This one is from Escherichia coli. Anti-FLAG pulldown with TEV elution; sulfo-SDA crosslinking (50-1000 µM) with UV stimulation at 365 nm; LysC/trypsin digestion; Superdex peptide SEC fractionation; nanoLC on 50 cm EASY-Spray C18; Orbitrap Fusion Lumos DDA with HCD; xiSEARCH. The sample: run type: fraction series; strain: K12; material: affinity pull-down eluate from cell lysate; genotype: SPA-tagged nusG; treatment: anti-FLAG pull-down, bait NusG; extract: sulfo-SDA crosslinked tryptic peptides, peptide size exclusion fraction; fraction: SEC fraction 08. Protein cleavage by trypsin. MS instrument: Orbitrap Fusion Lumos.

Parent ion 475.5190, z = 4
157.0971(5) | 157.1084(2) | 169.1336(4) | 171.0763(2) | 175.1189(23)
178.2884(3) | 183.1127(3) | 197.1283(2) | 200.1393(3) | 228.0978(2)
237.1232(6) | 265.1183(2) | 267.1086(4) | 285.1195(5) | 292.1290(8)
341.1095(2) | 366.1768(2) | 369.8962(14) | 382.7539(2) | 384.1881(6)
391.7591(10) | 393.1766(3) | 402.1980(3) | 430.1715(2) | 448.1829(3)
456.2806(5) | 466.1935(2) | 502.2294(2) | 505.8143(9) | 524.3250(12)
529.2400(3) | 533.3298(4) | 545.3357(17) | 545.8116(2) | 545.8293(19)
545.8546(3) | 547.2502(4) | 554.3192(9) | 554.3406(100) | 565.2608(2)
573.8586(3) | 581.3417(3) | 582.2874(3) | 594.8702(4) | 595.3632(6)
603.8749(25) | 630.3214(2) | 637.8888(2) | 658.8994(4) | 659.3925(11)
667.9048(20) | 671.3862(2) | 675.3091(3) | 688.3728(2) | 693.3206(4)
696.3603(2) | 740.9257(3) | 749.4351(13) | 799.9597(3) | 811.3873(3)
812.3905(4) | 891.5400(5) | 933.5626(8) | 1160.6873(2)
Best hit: VGGSTYQVPVEVRPVRR (99%)
Mass error: -0.9 ppm; Matched intensity: 76%; Bond coverage: 10 of 16; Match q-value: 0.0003; Protein match: Small ribosomal subunit protein uS7 (rpsG, P66607); Protein positions: 80-96; Observed mass: 1898.047 Da
Matched peaks: y9++ 554.3406, y10++ 603.8749, y1 175.1189, y11++ 667.9048, y9-NH3++ 545.8293, y9-H2O++ 545.3357, y9+++ 369.8962, y12++ 749.4351, y11-NH3++ 659.3925, y6++ 391.7591, y8++ 505.8143, int YQ 292.1290, int TY-CO 237.1232, b5-H2O 384.1881, y10-NH3++ 595.3632, y7++ 456.2806, b2 157.0971, b7 693.3206, y10-H2O++ 594.8702, y11-H2O++ 658.8994, b6-H2O 547.2502, int VP-CO 169.1336, b7-H2O 675.3091, y12-NH3++ 740.9257, b5 402.1980, y13++ 799.9597, int PVEVR 581.3417, int TYQ 393.1766, y1-H2O 157.1084, b6 565.2608, int TY 265.1183, int VP 197.1283